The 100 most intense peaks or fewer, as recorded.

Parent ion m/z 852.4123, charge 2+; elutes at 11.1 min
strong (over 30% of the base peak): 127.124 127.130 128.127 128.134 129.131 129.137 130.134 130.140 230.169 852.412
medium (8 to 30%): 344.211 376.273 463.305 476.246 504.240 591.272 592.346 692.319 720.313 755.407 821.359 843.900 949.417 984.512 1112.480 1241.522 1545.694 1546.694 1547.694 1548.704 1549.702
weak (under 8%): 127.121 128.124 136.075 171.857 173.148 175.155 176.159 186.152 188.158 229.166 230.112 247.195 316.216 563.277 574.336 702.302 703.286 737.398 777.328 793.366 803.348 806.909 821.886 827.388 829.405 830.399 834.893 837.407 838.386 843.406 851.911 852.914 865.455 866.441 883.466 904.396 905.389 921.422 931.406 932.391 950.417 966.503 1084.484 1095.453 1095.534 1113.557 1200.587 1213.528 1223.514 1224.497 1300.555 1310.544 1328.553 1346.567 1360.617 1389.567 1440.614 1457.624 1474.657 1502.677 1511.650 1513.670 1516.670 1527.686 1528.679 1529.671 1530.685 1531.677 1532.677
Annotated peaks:
ion	m/z
reporter	127.12
reporter	127.12
reporter	127.13
reporter	128.12
reporter	128.13
reporter	128.13
reporter	129.13
reporter	129.14
reporter	130.13
reporter	130.14
imm Y	136.08
internal-TQ	230.11
cleaved tag	230.17
a1	316.22
b1	344.21
y1	376.27
y2	463.31
a2	476.25
b2	504.24
a3	563.28
y3-H2O	574.34
b3	591.27
y3	592.35
a4	692.32
b4-H2O	702.30
b4-NH3	703.29
b4	720.31
y4-H2O	737.40
y4	755.41
a5	793.37
b5-H2O	803.35
b5	821.36
precursor-H2O++	843.41
precursor-NH3++	843.90
precursor++	852.41
precursor++ 13C	852.91
y5-H2O	865.46
y5-NH3	866.44
y5	883.47
a6	921.42
b6-H2O	931.41
b6-NH3	932.39
b6	949.42
b6 13C	950.42
y6-H2O	966.50
y6	984.51
a7	1084.48
b7-NH3	1095.45
y7-H2O	1095.53
b7	1112.48
y7	1113.56
y8	1200.59
a8	1213.53
b8-H2O	1223.51
b8-NH3	1224.50
b8	1241.52
a9	1300.56
b9-H2O	1310.54
b9	1328.55
y9	1360.62
Best match: [TMT6plex]-NC[Carbamidomethyl]SETQYESK[TMT6plex]
Chance of being right: 99%
Could also be: -
Modifications: a TMT 6/10/11-plex tag on the N-terminus, carbamidomethylation on C2 and a TMT 6/10/11-plex tag on K10
Formula: C65[13C]8H116N16[15N]2O26S
Theoretical neutral mass: 1702.8238 Da
Precursor error: -8.1 ppm
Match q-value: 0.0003
Residues whose order the peaks leave open: none

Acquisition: Proteins were cut into peptides with trypsin. How were the ions fragmented? By HCD.